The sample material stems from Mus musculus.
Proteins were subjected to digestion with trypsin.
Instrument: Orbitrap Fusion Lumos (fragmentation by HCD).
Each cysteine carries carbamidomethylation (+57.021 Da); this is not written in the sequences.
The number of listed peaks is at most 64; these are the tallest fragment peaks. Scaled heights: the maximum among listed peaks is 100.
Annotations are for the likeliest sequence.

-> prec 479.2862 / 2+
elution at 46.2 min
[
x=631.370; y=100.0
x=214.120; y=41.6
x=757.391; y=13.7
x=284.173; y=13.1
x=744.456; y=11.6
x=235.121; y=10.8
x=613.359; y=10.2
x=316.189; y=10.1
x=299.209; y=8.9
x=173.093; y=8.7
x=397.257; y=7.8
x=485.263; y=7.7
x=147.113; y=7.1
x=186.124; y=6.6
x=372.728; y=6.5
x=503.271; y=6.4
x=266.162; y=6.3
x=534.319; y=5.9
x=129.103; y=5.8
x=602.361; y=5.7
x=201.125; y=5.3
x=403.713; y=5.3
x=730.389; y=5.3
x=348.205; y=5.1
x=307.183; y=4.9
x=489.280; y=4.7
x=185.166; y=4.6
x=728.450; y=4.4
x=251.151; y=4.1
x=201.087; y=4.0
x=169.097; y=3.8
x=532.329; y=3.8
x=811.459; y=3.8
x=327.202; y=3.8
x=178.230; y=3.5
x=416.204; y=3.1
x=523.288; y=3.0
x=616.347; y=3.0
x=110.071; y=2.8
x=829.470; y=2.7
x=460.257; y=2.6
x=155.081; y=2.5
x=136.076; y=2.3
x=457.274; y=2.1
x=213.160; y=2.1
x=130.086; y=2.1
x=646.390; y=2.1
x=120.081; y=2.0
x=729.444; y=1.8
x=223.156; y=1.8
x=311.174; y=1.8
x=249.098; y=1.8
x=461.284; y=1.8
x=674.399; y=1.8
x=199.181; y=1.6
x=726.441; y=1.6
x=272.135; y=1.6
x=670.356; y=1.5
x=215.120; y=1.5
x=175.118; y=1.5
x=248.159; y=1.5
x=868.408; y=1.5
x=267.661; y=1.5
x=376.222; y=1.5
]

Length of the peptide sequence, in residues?
9 residues in total.

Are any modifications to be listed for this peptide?
Negative.

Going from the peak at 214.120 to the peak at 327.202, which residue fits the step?
Gap of 113.082 observed, consistent with residue mass 113.084 for leucine or isoleucine (L/I).

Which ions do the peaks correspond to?
110.071 -> imm H, 129.103 -> y1-H2O, 130.086 -> y1-NH3, 147.113 -> y1, 185.166 -> internal-VI-CO, 186.124 -> a3, 213.160 -> internal-VI, 214.120 -> b3, 223.156 -> internal-HI-CO, 235.121 -> internal-PH, 251.151 -> internal-HI, 266.162 -> y2-H2O, 267.661 -> y4²⁺, 284.173 -> y2, 299.209 -> a4, 316.189 -> y5²⁺, 327.202 -> b4, 348.205 -> internal-IPH, 372.728 -> y6²⁺, 397.257 -> y3, 485.263 -> internal-PHIH, 534.319 -> y4, 631.370 -> y5, 674.399 -> b7, 744.456 -> y6, 811.459 -> b8

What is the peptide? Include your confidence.
GGVIPHIHK (99%)

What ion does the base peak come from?
The peak at m/z 631.370 is y5: the last 5 residues (PHIHK), charge 1+.

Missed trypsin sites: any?
Missed sites: 0.

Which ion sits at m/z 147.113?
m/z 147.113 is labelled y1, which refers to the last residue (K), charge 1+.

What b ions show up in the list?
b3, b4, b7 and b8.